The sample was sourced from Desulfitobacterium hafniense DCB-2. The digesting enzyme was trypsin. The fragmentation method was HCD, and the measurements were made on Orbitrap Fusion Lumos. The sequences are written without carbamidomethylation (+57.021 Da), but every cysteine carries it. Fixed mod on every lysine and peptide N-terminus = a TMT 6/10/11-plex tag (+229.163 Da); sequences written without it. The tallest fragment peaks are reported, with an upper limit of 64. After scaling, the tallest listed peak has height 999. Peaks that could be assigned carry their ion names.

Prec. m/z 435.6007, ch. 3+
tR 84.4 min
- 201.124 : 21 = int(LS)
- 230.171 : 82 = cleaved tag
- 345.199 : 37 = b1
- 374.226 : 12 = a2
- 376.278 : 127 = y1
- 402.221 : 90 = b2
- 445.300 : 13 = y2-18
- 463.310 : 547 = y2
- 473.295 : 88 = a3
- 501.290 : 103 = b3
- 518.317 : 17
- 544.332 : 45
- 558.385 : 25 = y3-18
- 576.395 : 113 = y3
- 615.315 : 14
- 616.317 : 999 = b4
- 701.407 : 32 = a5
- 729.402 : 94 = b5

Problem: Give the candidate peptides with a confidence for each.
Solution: DGVDILSK
Confidence in the match: 99%

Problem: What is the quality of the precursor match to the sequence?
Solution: Computed m/z 435.5990, giving +3.8 ppm error.